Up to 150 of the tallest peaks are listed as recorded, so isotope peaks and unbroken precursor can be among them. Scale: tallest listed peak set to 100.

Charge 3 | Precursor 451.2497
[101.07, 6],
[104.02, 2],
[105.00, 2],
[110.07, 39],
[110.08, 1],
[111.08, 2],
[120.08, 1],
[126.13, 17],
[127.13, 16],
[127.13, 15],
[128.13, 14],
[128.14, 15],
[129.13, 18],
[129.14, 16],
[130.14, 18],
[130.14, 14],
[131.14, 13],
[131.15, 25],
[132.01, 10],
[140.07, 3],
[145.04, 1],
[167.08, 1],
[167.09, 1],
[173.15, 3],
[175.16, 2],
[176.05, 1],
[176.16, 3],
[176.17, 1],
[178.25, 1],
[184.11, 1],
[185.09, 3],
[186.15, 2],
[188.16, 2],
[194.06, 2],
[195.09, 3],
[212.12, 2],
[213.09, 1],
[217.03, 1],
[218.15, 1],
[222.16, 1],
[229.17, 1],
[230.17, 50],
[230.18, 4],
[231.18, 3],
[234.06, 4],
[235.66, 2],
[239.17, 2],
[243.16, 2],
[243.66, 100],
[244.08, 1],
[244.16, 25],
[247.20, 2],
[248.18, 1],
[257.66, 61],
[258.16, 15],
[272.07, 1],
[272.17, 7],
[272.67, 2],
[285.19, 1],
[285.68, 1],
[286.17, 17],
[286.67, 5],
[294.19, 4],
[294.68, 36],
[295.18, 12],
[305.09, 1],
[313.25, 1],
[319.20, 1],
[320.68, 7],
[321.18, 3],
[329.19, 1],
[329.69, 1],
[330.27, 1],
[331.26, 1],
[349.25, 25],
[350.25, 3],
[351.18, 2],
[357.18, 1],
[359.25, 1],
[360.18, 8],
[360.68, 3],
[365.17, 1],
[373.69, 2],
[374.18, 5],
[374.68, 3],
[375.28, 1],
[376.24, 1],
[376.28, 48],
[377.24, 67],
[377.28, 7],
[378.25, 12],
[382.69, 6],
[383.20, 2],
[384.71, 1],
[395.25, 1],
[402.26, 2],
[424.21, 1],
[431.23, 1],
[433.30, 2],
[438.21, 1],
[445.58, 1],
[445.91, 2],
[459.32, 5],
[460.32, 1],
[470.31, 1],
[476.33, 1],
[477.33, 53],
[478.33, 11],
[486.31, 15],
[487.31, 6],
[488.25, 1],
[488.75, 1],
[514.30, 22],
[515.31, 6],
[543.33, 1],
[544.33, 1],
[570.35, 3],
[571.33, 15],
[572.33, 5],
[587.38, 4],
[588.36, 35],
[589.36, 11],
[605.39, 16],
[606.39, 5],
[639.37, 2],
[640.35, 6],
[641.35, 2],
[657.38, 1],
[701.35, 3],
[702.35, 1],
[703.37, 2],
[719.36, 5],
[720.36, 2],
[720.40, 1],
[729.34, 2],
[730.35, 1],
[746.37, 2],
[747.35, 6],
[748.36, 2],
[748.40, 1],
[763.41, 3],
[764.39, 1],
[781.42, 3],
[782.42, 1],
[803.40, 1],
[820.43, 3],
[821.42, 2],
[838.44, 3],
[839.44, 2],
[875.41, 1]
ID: no reliable match

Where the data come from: Source organism: Desulfitobacterium hafniense DCB-2. Recorded for this sample: strain: DCB-2; material: cells; extract: OFF-Gel peptide fraction; fraction: 11. Enzyme: trypsin. Note that the data were acquired on Orbitrap Fusion Lumos with HCD fragmentation.